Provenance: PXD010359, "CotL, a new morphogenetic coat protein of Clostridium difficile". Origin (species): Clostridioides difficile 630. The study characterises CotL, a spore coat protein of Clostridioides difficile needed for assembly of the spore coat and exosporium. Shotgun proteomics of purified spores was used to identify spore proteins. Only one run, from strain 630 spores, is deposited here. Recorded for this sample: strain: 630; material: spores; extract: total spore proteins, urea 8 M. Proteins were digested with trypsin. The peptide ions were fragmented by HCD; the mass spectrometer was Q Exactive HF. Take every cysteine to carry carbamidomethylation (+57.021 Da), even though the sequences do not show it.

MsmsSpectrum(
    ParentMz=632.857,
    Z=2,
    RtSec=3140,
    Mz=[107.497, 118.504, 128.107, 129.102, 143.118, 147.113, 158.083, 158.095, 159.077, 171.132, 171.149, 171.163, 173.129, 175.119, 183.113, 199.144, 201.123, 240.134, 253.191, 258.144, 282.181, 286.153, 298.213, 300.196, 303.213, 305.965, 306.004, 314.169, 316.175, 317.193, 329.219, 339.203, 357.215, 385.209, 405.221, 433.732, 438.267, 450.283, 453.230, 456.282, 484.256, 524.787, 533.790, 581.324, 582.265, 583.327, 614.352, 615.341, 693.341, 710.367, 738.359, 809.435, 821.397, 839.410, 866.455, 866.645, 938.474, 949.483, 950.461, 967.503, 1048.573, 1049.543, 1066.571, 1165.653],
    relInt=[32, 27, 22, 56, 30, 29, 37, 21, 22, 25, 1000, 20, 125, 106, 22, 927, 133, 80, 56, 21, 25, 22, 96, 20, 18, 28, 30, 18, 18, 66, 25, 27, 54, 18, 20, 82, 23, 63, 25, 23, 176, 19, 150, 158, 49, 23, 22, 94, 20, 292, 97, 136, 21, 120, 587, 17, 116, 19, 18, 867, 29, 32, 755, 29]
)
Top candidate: VVVTGVEMFRK - 0.99
Mods: none | Formula: C57H97N15O15S | Theoretical neutral mass: 1263.7009 Da | Intensity explained: 82% | Backbone bonds with an ion: 10 of 10 | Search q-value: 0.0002 | Measured neutral mass: 1263.699 Da | Order taken from the database: none
Explained peaks:
- 147.113: y1
- 303.213: y2
- 450.283: y3
- 581.324: y4
- 710.367: y5
- 809.435: y6
- 405.221: y6(2+)
- 866.455: y7
- 433.732: y7(2+)
- 967.503: y8
- 484.256: y8(2+)
- 1066.571: y9
- 533.790: y9(2+)
- 583.327: y10(2+)
- 199.144: b2
- 298.213: b3
- 456.282: b5
- 129.102: y1-18
- 693.341: y5-17
- 1049.543: y9-17
- 524.787: y9-18(2+)
- 438.267: b5-18
- 171.149: a2
- 159.077: internal TG
- 173.129: internal VT-28
- 183.113: internal VT-18
- 201.123: internal VT
- 240.134: internal VTG-18
- 258.144: internal VTG
- 357.215: internal VVTG